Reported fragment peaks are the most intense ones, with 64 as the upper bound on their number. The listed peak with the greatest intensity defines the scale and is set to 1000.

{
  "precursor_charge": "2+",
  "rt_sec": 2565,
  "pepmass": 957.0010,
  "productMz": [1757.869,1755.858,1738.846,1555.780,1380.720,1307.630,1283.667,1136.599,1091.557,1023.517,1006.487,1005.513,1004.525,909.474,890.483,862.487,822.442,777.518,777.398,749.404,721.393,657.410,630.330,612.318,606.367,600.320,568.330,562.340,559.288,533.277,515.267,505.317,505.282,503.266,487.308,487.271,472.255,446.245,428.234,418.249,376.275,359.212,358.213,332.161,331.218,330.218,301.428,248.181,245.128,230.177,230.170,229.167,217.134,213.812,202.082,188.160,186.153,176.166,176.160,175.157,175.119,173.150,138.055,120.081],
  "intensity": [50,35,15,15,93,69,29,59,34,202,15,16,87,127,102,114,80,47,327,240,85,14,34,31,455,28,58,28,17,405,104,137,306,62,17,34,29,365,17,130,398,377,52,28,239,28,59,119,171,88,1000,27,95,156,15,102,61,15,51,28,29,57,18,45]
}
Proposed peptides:
- [TMT6plex]-ESSPFINSTDTEK[TMT6plex] (prob. 99%)
Modifications: a TMT 6/10/11-plex tag on the N-terminus and a TMT 6/10/11-plex tag on K13
Chemical formula: C77[13C]8H135N17[15N]2O30
Mass error: +2.3 ppm
Share of listed intensity explained: 83%
From protein: Solute carrier family 12 member 5 (Slc12a5, Q91V14)
Residues: 47-59
Organism: Mus musculus
Measured neutral mass: 1911.987 Da
Annotation: immonium F = 120.081; internal NS = 202.082; internal PF-28 = 217.134; whole tag = 230.170; internal PF = 245.128; a1 = 331.218; internal SPF = 332.161; internal PFI = 358.213; b1 = 359.212; y1 = 376.275; a2 = 418.249; b2-18 = 428.234; b2 = 446.245; internal PFIN = 472.255; y2-18 = 487.308; a3 = 505.282; y2 = 505.317; b3-18 = 515.267; b3 = 533.277; internal PFINS = 559.288; y3 = 606.367; b4-18 = 612.318; b4 = 630.330; y4 = 721.393; a5 = 749.404; b5 = 777.398; y5 = 822.442; a6 = 862.487; b6 = 890.483; y6 = 909.474; b7 = 1004.525; y7-18 = 1005.513; y7-17 = 1006.487; y7 = 1023.517; b8 = 1091.557; y8 = 1136.599; y9 = 1283.667; b10 = 1307.630; y10 = 1380.720

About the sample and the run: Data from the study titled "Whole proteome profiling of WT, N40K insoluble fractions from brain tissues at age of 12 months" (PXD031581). Organism(s): Mus musculus. Recorded for this sample: run type: fraction series; material: hippocampus; time: 12 months of age; extract: RIPA-insoluble fraction (8 M urea, 2% SDS); tmt mix: wild type and N40K transgenic; fraction: 32. Proteins were cut into peptides with trypsin. Spectra were acquired by HCD fragmentation; the instrument was Q Exactive HF.